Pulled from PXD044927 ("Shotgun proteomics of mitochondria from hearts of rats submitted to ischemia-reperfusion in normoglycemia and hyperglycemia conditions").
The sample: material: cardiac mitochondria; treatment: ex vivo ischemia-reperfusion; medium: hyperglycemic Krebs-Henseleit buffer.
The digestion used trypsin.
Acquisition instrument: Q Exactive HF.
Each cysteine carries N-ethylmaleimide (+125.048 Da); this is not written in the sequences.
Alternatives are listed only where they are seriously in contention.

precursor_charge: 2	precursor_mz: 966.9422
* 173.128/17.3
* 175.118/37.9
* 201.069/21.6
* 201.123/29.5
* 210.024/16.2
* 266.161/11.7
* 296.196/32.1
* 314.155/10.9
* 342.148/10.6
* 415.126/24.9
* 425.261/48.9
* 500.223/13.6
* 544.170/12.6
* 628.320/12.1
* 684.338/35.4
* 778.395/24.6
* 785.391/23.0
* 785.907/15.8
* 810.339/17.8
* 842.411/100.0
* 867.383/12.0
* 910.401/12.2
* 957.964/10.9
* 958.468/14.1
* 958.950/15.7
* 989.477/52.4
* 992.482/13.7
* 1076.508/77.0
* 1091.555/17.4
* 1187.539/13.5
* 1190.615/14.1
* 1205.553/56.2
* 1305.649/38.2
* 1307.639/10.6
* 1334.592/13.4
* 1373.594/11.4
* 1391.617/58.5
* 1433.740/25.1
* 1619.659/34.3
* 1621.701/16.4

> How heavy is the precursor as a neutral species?
Multiplying (m/z − 1.00728) by 2 gives a neutral mass of 1931.870 Da.

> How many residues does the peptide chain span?
17 residues.

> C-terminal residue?
Arginine, R.

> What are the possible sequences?
LSLCGEESFGTGSDHIR, 0.99

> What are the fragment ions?
y1 (175.118) | y3 (425.261) | y6 (684.338) | y7 (785.391) | y8 (842.411) | y9 (989.477) | y10 (1076.508) | y11 (1205.553) | y12 (1334.592) | y13 (1391.617) | y14 (1619.659) | y14^2 (810.339) | y16^2 (910.401) | b2 (201.123) | y11-H2O (1187.539) | y13-H2O (1373.594) | b3-H2O (296.196) | a2 (173.128) | int(LC-CO) (314.155) | int(LC) (342.148) | int(CGE) (415.126) | int(CGEE) (544.170)
Apparently also in the isolation window: NTFHKDVVVDLVCYR, charge 2, m/z 966.99; its peaks: b4 (500.223) | b5 (628.320) | y5 (778.395) | y7 (992.482) | y8 (1091.555) | y9 (1190.615) | y10 (1305.649) | y11 (1433.740)